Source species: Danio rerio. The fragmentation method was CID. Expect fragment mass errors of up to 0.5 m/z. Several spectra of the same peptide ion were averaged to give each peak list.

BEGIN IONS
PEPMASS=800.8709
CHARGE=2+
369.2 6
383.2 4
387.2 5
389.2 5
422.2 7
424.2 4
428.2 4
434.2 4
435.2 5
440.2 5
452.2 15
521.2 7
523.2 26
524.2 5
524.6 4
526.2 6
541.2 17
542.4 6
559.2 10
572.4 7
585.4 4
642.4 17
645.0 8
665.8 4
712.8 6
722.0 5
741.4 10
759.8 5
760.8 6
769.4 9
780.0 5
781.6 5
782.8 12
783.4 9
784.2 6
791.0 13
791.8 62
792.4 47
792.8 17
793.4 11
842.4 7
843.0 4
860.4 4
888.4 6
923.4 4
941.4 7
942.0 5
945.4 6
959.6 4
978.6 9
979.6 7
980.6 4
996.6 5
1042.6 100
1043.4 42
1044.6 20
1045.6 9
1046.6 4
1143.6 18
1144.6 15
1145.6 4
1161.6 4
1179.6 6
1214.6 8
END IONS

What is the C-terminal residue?
Lysine (K)

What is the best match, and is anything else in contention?
ASLDATPGM(+15.99)VGYGM(+15.99)AK (prob. 0.99)

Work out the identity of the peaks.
{"b4-H2O+": 369.2, "b4+": 387.2, "y4+": 422.2, "b5-H2O+": 440.2, "b6-H2O+": 541.2, "b6+": 559.2, "y11++": 572.4, "y5+": 585.4, "y6+": 642.4, "y14++": 722.0, "y7+": 741.4, "prec-H2O++": 791.8, "b9-H2O+": 842.4, "b9+": 860.4, "y8+": 888.4, "b10-H2O+": 941.4, "y9+": 945.4, "b10+": 959.6, "y10+": 1042.6, "y10+ isotope": 1043.4, "y11+": 1143.6, "y11+ isotope": 1144.6, "b12-H2O+": 1161.6, "b12+": 1179.6, "y12+": 1214.6}

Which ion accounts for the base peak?
The annotation at m/z 1042.6 is y10+, which stands for the last 10 residues (PGMVGYGMAK), charge 1+.

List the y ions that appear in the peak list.
y4, y5, y6, y7, y8, y9, y10, y11, y12 and y14.

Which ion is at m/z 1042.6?
The peak at m/z 1042.6 is y10+: the last 10 residues (PGMVGYGMAK), charge 1+.

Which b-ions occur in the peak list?
b4, b6, b9, b10 and b12.